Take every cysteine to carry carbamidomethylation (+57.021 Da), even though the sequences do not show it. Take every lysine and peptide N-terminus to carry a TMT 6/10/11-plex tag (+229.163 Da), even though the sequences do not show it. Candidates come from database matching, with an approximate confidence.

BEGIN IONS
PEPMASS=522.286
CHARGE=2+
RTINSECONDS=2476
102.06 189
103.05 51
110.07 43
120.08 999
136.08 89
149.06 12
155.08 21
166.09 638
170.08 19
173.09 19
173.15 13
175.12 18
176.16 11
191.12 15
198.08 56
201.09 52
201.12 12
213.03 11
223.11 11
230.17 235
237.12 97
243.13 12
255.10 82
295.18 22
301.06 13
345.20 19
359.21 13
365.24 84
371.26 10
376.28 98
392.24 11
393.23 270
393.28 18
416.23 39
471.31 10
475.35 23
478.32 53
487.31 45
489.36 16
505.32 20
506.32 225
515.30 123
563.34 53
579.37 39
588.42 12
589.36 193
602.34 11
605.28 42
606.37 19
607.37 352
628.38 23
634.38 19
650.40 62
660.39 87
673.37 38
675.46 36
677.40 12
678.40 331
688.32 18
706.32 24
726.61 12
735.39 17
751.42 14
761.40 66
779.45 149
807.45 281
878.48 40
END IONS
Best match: YLTAEAF (confidence 98%)
Modified residues: only the fixed ones
Elemental formula: C47[13C]4H75N8[15N]O14
Bonds covered: 6 of 6
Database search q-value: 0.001
Protein's organism: Homo sapiens
Precursor neutral mass: 1042.557 Da
Peaks accounted for: 166.09 = y1, 237.12 = y2, 393.23 = b1, 506.32 = b2, 607.37 = b3, 678.40 = b4, 807.45 = b5, 878.48 = b6, 589.36 = b3-H2O, 660.39 = b4-H2O, 365.24 = a1, 478.32 = a2, 579.37 = a3, 779.45 = a5, 155.08 = TA-H2O internal, 173.09 = TA internal, 201.09 = AE internal, 102.06 = immonium E, 120.08 = immonium F, 136.08 = immonium Y, 230.17 = tag ion

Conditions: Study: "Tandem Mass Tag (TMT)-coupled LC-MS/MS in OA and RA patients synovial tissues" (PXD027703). Sample source (organism): Homo sapiens. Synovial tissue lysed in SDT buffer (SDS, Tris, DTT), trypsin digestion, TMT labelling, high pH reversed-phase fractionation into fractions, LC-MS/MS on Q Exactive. Experimental condition: run type: fraction series; material: synovial tissue; mixed groups: rheumatoid arthritis pools and osteoarthritis pools; extract: high pH reversed-phase peptide fraction. The sample was digested using trypsin. The measurements used Q Exactive as the mass spectrometer and HCD for fragmentation.